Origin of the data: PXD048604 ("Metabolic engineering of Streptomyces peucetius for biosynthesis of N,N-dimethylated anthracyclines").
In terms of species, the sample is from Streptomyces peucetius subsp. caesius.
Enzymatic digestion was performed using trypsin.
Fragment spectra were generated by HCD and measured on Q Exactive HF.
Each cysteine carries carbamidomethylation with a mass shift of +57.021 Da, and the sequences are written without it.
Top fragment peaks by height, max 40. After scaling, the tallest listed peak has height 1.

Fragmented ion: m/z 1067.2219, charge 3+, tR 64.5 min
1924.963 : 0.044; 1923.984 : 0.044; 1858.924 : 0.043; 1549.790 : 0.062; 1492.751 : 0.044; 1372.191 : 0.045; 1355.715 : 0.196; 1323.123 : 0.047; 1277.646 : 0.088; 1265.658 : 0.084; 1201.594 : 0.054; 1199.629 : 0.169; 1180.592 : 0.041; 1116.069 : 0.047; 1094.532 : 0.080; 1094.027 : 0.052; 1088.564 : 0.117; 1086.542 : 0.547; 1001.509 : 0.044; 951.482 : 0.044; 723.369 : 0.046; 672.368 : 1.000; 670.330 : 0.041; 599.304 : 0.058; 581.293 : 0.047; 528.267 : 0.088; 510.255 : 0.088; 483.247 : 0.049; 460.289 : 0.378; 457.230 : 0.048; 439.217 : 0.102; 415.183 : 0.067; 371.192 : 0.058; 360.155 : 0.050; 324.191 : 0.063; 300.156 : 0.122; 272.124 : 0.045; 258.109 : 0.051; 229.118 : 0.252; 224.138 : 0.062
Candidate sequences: {"EVLDAAAGLEGHIFNLGHGVLPTTDPDALTR": 0.99}
PTMs: none
Monoisotopic mass: 3198.6309 Da
Precursor error: +4.0 ppm
Intensity explained: 81%
Backbone bonds with an ion: 15 of 30
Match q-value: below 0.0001
Protein: Uroporphyrinogen decarboxylase (hemE, A0ABY6IG21)
Order taken from the database: E1-V2, L3-D4, G8-L9, G11-I13, F14-L16, G17-H18, P22-D25, P26-D27, A28-R31
Peak annotations: 460.289 y4+, 672.368 y6+, 1086.542 y10+, 1199.629 y11+, 1355.715 y13+, 1549.790 y15+, 1923.984 y18+, 1116.069 y21++, 1180.592 y22++, 1265.658 y24++, 1372.191 y27++, 229.118 b2+, 457.230 b4+, 528.267 b5+, 599.304 b6+, 670.330 b7+, 951.482 b19++, 324.191 b3-H2O+, 439.217 b4-H2O+, 510.255 b5-H2O+, 581.293 b6-H2O+, 258.109 internal-DAA, 300.156 internal-LDA, 371.192 internal-LDAA, 415.183 internal-PTTD